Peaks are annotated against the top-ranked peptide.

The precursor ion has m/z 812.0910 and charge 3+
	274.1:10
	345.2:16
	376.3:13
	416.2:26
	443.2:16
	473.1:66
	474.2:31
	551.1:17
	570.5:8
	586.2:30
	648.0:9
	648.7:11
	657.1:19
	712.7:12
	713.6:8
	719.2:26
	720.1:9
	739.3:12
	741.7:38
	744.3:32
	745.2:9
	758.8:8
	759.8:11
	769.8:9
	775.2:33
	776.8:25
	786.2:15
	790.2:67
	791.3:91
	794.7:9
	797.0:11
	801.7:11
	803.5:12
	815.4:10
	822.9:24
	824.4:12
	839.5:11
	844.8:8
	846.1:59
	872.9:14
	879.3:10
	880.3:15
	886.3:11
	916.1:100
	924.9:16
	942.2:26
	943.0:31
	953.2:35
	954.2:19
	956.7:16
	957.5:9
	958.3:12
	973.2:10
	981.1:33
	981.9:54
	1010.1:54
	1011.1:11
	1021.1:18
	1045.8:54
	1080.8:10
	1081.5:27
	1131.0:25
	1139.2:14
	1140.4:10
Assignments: b17-H2O(2+) 916.1 | b6 790.2 | y5 473.1 | b15(2+) 846.1 | b20(2+) 1045.8 | b18(2+) 981.9 | b19(2+) or b8 1010.1 | y16(2+) 741.7 | b7 953.2 | b13(2+) 775.2 | y8 744.3 | y20(2+) 943.0 | y6 586.2 | b5 719.2 | y4 416.2 | y17(2+) 822.9 | b7 M+1 954.2 | y7 657.1 | b3 551.1 | y3 345.2 | b17(2+) 924.9 | b16-H2O(2+) 880.3 | b9 1139.2 | b12(2+) 739.3 | y15(2+) 712.7 | y10 886.3 | y2 274.1 | y9 815.4 | b9 M+1 1140.4 | b21(2+) 1080.8 | y8 M+1 745.2 | b5 M+1 720.1
ID: (tmt)-LGC(triox)PAAYGEPLQAAASALGAAVR
Certainty: probable
Formula: C102[13C]4H173N28[15N]O34S; Explained intensity: 64%; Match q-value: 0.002; Measured neutral mass: 2433.251 Da; Residues the ladder does not order: L1-C3, P4-A5, P10-Q12, V22-R23

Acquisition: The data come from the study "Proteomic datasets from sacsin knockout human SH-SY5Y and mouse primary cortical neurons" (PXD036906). Species sampled: Mus musculus. The protease here was trypsin. Fragmentation = CID. The fragment scans are low resolution (about ±0.5 m/z).